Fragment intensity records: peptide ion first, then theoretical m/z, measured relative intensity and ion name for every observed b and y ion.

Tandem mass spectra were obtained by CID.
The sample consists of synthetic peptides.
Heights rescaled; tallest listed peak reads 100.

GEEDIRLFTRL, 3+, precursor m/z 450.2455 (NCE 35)
187.0713 | 15.0 <b2>,
316.1139 | 2.0 <b3>,
350.6667 | 4.0 <b6^2+>,
389.2507 | 4.0 <y3>,
403.2558 | 5.0 <y6^2+>,
407.2087 | 2.0 <b7^2+>,
431.1409 | 6.0 <b4>,
459.7978 | 28.0 <y7^2+>,
480.7429 | 2.0 <b8^2+>,
517.3113 | 23.0 <y8^2+>,
536.3191 | 3.0 <y4>,
581.8326 | 100.0 <y9^2+>,
609.3173 | 3.0 <b10^2+>,
649.4032 | 3.0 <y5>

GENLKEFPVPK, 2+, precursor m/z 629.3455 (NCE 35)
187.0713 | 1.0 <b2>,
244.1656 | 52.0 <y2>,
301.1143 | 10.0 <b3>,
343.2340 | 3.0 <y3>,
414.1983 | 9.0 <b4>,
422.7500 | 1.0 <y7^2+>,
440.2867 | 11.0 <y4>,
458.2322 | 3.0 <b8^2+>,
479.2920 | 3.0 <y8^2+>,
507.7664 | 1.0 <b9^2+>,
536.3135 | 31.0 <y9^2+>,
542.2933 | 3.0 <b5>,
556.2928 | 2.0 <b10^2+>,
587.3552 | 26.0 <y5>,
600.8348 | 12.0 <y10^2+>,
671.3359 | 15.0 <b6>,
716.3978 | 27.0 <y6>,
818.4043 | 15.0 <b7>,
844.4927 | 29.0 <y7>,
915.4570 | 2.0 <b8>,
957.5768 | 6.0 <y8>,
1014.5255 | 100.0 <b9>,
1071.6198 | 4.0 <y9>

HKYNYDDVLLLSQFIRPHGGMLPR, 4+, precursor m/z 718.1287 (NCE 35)
258.6518 | 1.0 <y4^2+>,
266.1612 | 4.0 <b2>,
272.1717 | 2.0 <y2>,
340.8555 | 2.0 <y9^3+>,
345.8225 | 1.0 <b8^3+>,
378.5502 | 1.0 <y10^3+>,
383.5172 | 2.0 <b9^3+>,
384.2027 | 2.0 <y7^2+>,
385.2558 | 1.0 <y3>,
411.1825 | 6.0 <b6^2+>,
427.5730 | 3.0 <y11^3+>,
429.2245 | 2.0 <b3>,
432.7291 | 2.0 <y8^2+>,
458.9066 | 2.0 <b11^3+>,
468.6960 | 8.0 <b7^2+>,
470.2592 | 1.0 <y12^3+>,
487.9173 | 2.0 <b12^3+>,
499.2699 | 6.0 <y13^3+>,
510.7796 | 12.0 <y9^2+>,
516.2963 | 4.0 <y4>,
518.2302 | 9.0 <b8^2+>,
530.6035 | 4.0 <b13^3+>,
536.9645 | 8.0 <y14^3+>,
543.2674 | 5.0 <b4>,
567.3217 | 24.0 <y10^2+>,
573.3177 | 5.0 <y5>,
574.7722 | 23.0 <b9^2+>,
579.6263 | 4.0 <b14^3+>,
612.3539 | 17.0 <y16^3+>,
617.3210 | 19.0 <b15^3+>,
630.3392 | 8.0 <y6>,
631.3142 | 33.0 <b10^2+>,
640.8559 | 38.0 <y11^2+>,
645.3768 | 8.0 <y17^3+>,
669.3547 | 6.0 <b16^3+>,
683.7191 | 21.0 <y18^3+>,
687.8563 | 14.0 <b11^2+>,
701.7056 | 24.0 <b17^3+>,
704.8851 | 26.0 <y12^2+>,
706.3307 | 12.0 <b5>,
731.3723 | 7.0 <b12^2+>,
747.3919 | 5.0 <b18^3+>,
748.4012 | 100.0 <y13^2+>,
766.3990 | 3.0 <b19^3+>,
767.3981 | 6.0 <y7>,
776.4158 | 5.0 <y20^3+>,
785.4062 | 6.0 <b20^3+>,
795.4016 | 10.0 <b13^2+>,
804.9432 | 87.0 <y14^2+>,
814.4301 | 10.0 <y21^3+>,
821.3577 | 10.0 <b6>,
829.0864 | 12.0 <b21^3+>,
861.4852 | 58.0 <y15^2+>,
864.4509 | 16.0 <y8>,
866.7811 | 8.0 <b22^3+>,
868.9358 | 37.0 <b14^2+>,
899.1320 | 7.0 <b23^3+>,
911.4829 | 17.0 <y23^3+>,
918.0273 | 14.0 <y16^2+>,
925.4778 | 7.0 <b15^2+>,
936.3846 | 6.0 <b7>,
967.5615 | 4.0 <y17^2+>,
1003.5283 | 4.0 <b16^2+>,
1020.5520 | 7.0 <y9>,
1025.0750 | 4.0 <y18^2+>,
1035.4530 | 8.0 <b8>,
1052.0547 | 5.0 <b17^2+>,
1082.5884 | 5.0 <y19^2+>,
1148.5371 | 5.0 <b9>,
1149.0950 | 5.0 <b19^2+>,
1164.1201 | 4.0 <y20^2+>,
1261.6212 | 4.0 <b10>,
1280.7045 | 2.0 <y11>,
1374.7052 | 1.0 <b11>

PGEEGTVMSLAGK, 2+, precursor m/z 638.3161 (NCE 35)
204.1343 | 8.0 <y2>,
275.1714 | 15.0 <y3>,
284.1241 | 27.0 <b3>,
388.2554 | 10.0 <y4>,
413.1667 | 43.0 <b4>,
470.1881 | 5.0 <b5>,
475.2875 | 31.0 <y5>,
496.7577 | 1.0 <y10^2+>,
571.2358 | 8.0 <b6>,
589.7897 | 4.0 <y12^2+>,
606.3279 | 58.0 <y6>,
670.3043 | 9.0 <b7>,
705.3964 | 36.0 <y7>,
801.3447 | 8.0 <b8>,
806.4440 | 27.0 <y8>,
863.4655 | 100.0 <y9>,
888.3768 | 5.0 <b9>,
992.5081 | 41.0 <y10>,
1001.4608 | 4.0 <b10>,
1072.4979 | 9.0 <b11>,
1121.5507 | 21.0 <y11>,
1129.5194 | 4.0 <b12>,
1178.5721 | 34.0 <y12>

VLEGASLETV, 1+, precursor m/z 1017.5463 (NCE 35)
342.2024 | 2.0 <b3>,
348.1765 | 1.0 <y3>,
399.2238 | 2.0 <b4>,
470.2609 | 7.0 <b5>,
548.2926 | 5.0 <y5>,
557.2930 | 15.0 <b6>,
619.3297 | 2.0 <y6>,
670.3770 | 47.0 <b7>,
676.3512 | 10.0 <y7>,
799.4196 | 100.0 <b8>,
805.3938 | 20.0 <y8>,
900.4673 | 81.0 <b9>,
918.4778 | 3.0 <y9>

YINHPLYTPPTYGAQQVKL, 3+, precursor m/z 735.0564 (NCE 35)
260.1969 | 9.0 <y2>,
359.2653 | 2.0 <y3>,
453.7558 | 4.0 <y8^2+>,
487.3239 | 4.0 <y4>,
501.7558 | 7.0 <b8^2+>,
528.2565 | 7.0 <b4>,
550.2822 | 4.0 <b9^2+>,
552.8060 | 3.0 <y10^2+>,
598.8086 | 5.0 <b10^2+>,
601.3324 | 70.0 <y11^2+>,
615.3824 | 6.0 <y5>,
625.3093 | 5.0 <b5>,
649.3324 | 9.0 <b11^2+>,
651.8563 | 11.0 <y12^2+>,
686.4196 | 7.0 <y6>,
743.4410 | 14.0 <y7>,
759.3748 | 3.0 <b13^2+>,
789.9299 | 1.0 <y14^2+>,
794.8934 | 5.0 <b14^2+>,
838.4564 | 3.0 <y15^2+>,
858.9227 | 5.0 <b15^2+>,
901.4567 | 10.0 <b7>,
906.5043 | 7.0 <y8>,
922.9520 | 9.0 <b16^2+>,
964.0073 | 34.0 <y17^2+>,
972.4861 | 100.0 <b17^2+>,
1002.5043 | 53.0 <b8>,
1007.5520 | 5.0 <y9>,
1036.5337 | 9.0 <b18^2+>,
1104.6047 | 8.0 <y10>,
1201.6576 | 3.0 <y11>,
1297.6576 | 1.0 <b11>

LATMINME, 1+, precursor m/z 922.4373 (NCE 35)
279.1009 | 2.0 <y2>,
286.1761 | 2.0 <b3>,
393.1439 | 3.0 <y3>,
417.2166 | 14.0 <b4>,
506.2279 | 16.0 <y4>,
530.3007 | 38.0 <b5>,
637.2684 | 10.0 <y5>,
644.3436 | 43.0 <b6>,
738.3161 | 23.0 <y6>,
775.3841 | 100.0 <b7>,
809.3532 | 3.0 <y7>

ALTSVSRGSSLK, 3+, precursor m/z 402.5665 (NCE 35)
185.1284 | 7.0 <b2>,
286.1761 | 1.0 <b3>,
324.1954 | 2.0 <y6^2+>,
358.2085 | 1.0 <b7^2+>,
373.2082 | 17.0 <b4>,
386.7192 | 1.0 <b8^2+>,
417.2456 | 5.0 <y8^2+>,
460.7616 | 10.0 <y9^2+>,
491.2824 | 3.0 <y5>,
511.2855 | 100.0 <y10^2+>,
530.2933 | 2.0 <b11^2+>,
559.3086 | 4.0 <b6>,
567.8275 | 1.0 <y11^2+>

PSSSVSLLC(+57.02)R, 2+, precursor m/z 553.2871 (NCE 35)
175.1190 | 5.8 <y1>,
185.0921 | 8.7 <b2>,
272.1241 | 7.2 <b3>,
324.6785 | 1.4 <y5^2+>,
335.1496 | 18.8 <y2>,
359.1561 | 8.7 <b4>,
417.7287 | 7.2 <y7^2+>,
448.2337 | 30.4 <y3>,
458.2245 | 17.4 <b5>,
461.2448 | 8.7 <y8^2+>,
504.7608 | 10.1 <y9^2+>,
545.2566 | 100.0 <b6>,
561.3177 | 15.9 <y4>,
648.3497 | 85.5 <y5>,
658.3406 | 10.1 <b7>,
747.4182 | 18.8 <y6>,
771.4247 | 11.6 <b8>,
834.4502 | 11.6 <y7>,
921.4822 | 34.8 <y8>,
931.4553 | 4.3 <b9>,
1008.5143 | 15.9 <y9>